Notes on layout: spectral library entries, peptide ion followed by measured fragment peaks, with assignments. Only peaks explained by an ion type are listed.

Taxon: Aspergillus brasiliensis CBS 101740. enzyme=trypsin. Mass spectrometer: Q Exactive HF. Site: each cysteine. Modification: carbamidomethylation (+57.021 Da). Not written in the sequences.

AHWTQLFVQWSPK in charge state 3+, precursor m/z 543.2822
120.081 999 imm(F)
129.102 270 y1-H2O
159.091 214 imm(W)
209.103 287 b2
244.165 389 y2
331.197 233 y3
395.180 296 b3
517.276 234 y4
624.285 306 b5
645.334 180 y5
709.381 110 a6
737.367 324 b6
744.402 384 y6
Probability correct: 0.99

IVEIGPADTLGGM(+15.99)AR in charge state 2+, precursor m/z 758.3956
175.119 217 y1
185.165 739 a2
197.129 223 internal TL-H2O
213.159 999 b2
215.139 636 internal TL
229.117 165 internal VE
243.134 135 internal EI
300.156 118 internal EIG
342.202 726 b3
399.221 136 internal VEIG
443.232 152 y5-CH4SO
502.746 121 y10(2+)
507.239 225 y5
657.368 130 y7-CH4SO
721.362 324 y7
836.384 192 y8
940.484 453 y10-CH4SO
997.506 885 y11-CH4SO
1004.479 591 y10
1061.502 805 y11
1174.576 172 y12
1239.635 151 y13-CH4SO
Probability correct: 0.99